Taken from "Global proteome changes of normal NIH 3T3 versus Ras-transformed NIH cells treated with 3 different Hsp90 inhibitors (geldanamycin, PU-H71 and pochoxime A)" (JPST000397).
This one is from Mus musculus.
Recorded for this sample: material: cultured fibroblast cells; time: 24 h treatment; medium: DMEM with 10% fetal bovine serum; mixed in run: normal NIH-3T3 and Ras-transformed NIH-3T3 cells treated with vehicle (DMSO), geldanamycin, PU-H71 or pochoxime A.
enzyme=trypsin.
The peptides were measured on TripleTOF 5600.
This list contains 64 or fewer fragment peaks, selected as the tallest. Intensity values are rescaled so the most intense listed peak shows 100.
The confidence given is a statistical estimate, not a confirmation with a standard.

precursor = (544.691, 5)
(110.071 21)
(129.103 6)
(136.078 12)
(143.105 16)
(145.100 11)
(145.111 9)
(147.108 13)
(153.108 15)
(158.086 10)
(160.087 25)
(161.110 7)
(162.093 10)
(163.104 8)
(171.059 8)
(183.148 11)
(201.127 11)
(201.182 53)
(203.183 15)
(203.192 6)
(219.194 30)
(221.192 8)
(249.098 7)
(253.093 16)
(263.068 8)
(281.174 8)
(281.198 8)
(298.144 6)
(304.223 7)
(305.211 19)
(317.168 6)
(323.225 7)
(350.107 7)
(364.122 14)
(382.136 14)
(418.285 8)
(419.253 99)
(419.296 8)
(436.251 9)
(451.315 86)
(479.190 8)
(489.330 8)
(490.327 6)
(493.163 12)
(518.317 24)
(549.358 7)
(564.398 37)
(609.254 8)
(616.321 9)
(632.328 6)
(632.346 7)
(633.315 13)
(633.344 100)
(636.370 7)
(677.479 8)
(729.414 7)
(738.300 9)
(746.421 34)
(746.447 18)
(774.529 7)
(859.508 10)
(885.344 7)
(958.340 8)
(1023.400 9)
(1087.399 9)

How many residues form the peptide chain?
Its length is 18 residues.

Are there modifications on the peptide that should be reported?
Yes - an iTRAQ 8-plex tag on the N-terminus, oxidation on M8 and an iTRAQ 8-plex tag on K18.

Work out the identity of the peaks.
- Imm-H, 110.071
- int(DM(+15.99)), 263.068
- tag ion, 305.211
- b1, 419.253
- y1, 451.315
- a2, 490.327
- b2, 518.317
- y2, 564.398
- b3-NH3, 616.321
- b3, 633.344
- y3, 677.479
- b4-NH3, 729.414
- b4, 746.421
- y4, 774.529
- b5, 859.508

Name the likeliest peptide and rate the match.
(+304.21)-NVDLLSDM(+15.99)VQEHDEPILK(+304.21)
Certainty: 98%

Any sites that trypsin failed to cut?
None.

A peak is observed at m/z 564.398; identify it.
At m/z 564.398: y2, corresponding to the last 2 residues (LK), charge 1+.